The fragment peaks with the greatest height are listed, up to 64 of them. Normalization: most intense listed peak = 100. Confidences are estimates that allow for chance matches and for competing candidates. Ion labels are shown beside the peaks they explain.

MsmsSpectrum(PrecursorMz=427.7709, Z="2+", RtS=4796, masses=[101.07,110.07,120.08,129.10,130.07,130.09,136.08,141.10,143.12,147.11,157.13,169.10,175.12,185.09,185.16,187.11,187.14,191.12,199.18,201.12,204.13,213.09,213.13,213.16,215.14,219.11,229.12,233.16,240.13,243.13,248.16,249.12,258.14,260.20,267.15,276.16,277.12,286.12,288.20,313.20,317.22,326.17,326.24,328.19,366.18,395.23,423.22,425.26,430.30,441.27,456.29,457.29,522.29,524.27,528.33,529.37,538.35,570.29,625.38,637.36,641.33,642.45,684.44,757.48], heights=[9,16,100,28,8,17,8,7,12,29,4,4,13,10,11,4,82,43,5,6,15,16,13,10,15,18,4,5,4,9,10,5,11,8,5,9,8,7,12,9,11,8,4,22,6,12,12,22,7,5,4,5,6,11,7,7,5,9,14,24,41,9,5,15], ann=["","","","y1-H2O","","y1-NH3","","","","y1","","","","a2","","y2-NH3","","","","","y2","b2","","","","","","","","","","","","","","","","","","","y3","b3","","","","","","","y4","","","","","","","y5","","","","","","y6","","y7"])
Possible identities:
#1 PDIVLLGK - very high
Precursor mass error: -0.1 ppm; Share of listed intensity explained: 20%; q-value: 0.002; Order taken from the database: none

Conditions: Enzyme: trypsin. The fragmentation method was HCD.